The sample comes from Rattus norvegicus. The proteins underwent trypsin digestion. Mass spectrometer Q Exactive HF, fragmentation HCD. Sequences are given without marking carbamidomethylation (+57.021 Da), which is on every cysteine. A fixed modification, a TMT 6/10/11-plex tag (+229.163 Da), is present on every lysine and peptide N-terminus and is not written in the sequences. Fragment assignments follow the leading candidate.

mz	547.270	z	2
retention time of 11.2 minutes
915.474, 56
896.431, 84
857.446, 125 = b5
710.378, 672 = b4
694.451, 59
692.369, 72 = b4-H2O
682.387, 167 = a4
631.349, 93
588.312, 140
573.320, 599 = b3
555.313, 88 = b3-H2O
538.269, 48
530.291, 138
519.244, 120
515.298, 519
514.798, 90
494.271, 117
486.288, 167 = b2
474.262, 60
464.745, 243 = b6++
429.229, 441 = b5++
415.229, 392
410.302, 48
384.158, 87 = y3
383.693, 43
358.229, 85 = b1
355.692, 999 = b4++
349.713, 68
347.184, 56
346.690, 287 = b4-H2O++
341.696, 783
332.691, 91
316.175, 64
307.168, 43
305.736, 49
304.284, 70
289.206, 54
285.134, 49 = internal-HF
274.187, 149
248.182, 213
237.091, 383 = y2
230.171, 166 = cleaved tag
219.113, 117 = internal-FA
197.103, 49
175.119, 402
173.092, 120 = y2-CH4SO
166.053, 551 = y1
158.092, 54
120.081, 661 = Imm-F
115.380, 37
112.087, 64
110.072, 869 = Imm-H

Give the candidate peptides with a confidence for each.
QQSHFAM(ox)
Posterior probability: 99%

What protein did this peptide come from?
Poly(rC) binding protein 1 (Pcbp1, A0A8I6AH91), residues 244 to 250.

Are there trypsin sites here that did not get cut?
None.